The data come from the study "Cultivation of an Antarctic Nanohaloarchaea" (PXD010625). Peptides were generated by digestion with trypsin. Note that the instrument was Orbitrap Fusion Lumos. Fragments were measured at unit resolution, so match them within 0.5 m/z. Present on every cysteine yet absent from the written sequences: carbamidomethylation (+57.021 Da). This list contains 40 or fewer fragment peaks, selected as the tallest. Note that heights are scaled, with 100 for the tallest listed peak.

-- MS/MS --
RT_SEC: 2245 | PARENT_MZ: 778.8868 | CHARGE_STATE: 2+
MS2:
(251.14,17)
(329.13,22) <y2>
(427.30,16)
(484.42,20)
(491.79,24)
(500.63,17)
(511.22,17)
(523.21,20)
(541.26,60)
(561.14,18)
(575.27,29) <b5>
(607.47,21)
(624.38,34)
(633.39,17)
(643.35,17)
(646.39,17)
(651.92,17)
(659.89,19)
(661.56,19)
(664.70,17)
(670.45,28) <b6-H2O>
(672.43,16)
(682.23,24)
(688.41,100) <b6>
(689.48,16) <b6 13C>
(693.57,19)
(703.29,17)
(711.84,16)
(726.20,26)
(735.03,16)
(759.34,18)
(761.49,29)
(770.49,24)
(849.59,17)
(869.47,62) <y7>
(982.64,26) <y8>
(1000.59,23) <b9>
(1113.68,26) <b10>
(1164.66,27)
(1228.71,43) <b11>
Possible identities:
#1 GM[+15.9949]KLELPQSIDYF: 0.90
Formula: C71H109N15O22S | Monoisotopic mass: 1555.7592 Da | Mass error: -0.1 ppm | Intensity explained: 37% | Cleavages seen: 5 of 12 | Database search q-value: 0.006 | Residues the ladder does not order: G1-E5, P7-S9, Y12-F13